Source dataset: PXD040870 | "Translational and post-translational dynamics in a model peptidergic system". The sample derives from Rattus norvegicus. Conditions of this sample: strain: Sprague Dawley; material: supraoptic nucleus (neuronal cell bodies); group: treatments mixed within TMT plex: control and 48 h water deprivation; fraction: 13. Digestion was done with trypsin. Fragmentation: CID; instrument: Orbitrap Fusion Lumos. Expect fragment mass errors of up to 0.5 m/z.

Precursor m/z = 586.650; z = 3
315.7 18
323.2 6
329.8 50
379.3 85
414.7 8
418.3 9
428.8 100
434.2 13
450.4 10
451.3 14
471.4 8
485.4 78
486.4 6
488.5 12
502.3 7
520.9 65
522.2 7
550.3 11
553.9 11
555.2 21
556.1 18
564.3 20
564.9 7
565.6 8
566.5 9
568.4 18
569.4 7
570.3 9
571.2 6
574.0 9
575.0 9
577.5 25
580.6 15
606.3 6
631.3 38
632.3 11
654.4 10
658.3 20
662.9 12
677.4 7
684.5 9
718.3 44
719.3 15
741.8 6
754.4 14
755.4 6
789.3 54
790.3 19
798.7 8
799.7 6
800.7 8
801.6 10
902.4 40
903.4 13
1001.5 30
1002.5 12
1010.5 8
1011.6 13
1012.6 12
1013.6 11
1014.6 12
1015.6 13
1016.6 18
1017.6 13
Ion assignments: y5 = 631.3; y6 = 718.3; y7 = 789.3; y8 = 902.4; y9 = 1001.5; y12++ = 662.9; b1 = 434.2; b3 = 658.3; b3++ = 329.8; b4++ = 379.3; b5++ = 428.8; b6++ = 485.4; b7++ = 520.9; b8++ = 564.3; b10++ = 677.4; b11++ = 741.8; precursor-H2O+++ = 580.6; y5 13C = 632.3; y6 13C = 719.3; y7 13C = 790.3; y8 13C = 903.4; y9 13C = 1002.5
Peptide call: (+304.21)-ESHVVLASPEETR [very strong]
Formula: C69[13C]7H125N19[15N]2O26
Theoretical neutral mass: 1756.9280 Da
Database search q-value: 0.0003
Taxon: Rattus norvegicus
Measured neutral mass: 1756.928 Da
Order taken from the database: S2-H3, P9-E10, T12-R13